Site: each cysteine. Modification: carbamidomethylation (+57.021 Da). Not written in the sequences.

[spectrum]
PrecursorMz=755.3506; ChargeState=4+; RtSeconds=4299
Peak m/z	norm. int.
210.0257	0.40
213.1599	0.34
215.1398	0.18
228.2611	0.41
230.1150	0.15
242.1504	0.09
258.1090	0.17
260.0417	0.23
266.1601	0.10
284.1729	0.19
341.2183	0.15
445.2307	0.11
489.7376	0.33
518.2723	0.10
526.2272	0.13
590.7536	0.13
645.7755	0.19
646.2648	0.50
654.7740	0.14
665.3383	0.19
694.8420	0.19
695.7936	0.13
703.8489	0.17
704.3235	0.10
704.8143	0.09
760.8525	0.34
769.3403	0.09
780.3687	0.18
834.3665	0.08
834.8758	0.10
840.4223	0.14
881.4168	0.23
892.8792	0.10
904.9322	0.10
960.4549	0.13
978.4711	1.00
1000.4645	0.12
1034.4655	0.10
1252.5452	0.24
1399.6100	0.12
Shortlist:
1) VIQESGSTTHHEVDVFGGCPTDFSFHK (confidence 90%)
Modifications: only the fixed ones
Monoisotopic mass: 3017.3614 Da
Precursor error: +3.9 ppm
Cleavages seen: 11 of 26
Observed mass: 3017.373 Da
Labelled peaks: b2 (213.1599) | int QE-CO (230.1150) | int IQ (242.1504) | int QE (258.1090) | y2-H2O (266.1601) | y2 (284.1729) | b3 (341.2183) | y8++ (489.7376) | y4 (518.2723) | y5 (665.3383) | b14++ (760.8525) | y6 (780.3687) | b23+++ (834.3665) | y7 (881.4168) | y8-H2O (960.4549) | y8 (978.4711) | y11 (1252.5452) | y12 (1399.6100)

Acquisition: Sampled organism(s): Temnothorax nylanderi. The proteins were cleaved with trypsin. Data were collected with HCD fragmentation on Q Exactive HF.